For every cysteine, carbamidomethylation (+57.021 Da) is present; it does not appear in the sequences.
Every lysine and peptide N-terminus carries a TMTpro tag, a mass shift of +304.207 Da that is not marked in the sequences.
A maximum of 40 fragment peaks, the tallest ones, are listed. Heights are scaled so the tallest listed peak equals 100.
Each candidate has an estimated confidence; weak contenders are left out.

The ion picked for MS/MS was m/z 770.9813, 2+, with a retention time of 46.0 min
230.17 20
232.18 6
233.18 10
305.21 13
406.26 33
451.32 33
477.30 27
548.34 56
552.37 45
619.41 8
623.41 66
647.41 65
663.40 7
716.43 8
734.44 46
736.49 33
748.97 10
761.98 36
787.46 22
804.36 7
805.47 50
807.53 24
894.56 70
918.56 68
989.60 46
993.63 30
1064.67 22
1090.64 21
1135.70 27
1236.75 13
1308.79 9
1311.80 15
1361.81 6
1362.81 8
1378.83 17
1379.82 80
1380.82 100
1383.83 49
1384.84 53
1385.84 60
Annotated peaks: y1 +K 451.32, y2 +T 552.37, y3 +A 623.41, y4 +I 736.49, y5 +A 807.53, y6 +S 894.56, y7 +V 993.63, y8 +A 1064.67, y9 +A 1135.70, b1 +T 406.26, b2 +A 477.30, b3 +A 548.34, b4 +V 647.41, b5 +S 734.44, b6 +A 805.47, b7 +I 918.56, b8 +A 989.60, b9 +T 1090.64, b5-H2O 716.43, b6-H2O 787.46, a4 619.41, p-H2O^2+ 761.98, whole tag 305.21
Sequence: TAAVSAIATK (confidence 0.99)
Mods: only the fixed ones; Molecular formula: C56[13C]14H123N13[15N]4O20; Monoisotopic mass: 1539.9481 Da; Share of listed intensity explained: 64%; Bond coverage: 9 of 9; Taxon: Mus musculus; Observed mass: 1539.948 Da; Residues whose order the peaks leave open: none

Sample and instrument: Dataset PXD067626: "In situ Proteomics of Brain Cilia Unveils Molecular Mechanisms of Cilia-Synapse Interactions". Sample from Mus musculus. Sample details: extract: streptavidin-enriched biotinylated proteins; fraction: fraction 9. Proteolytic enzyme: trypsin. Fragment ions were generated by HCD.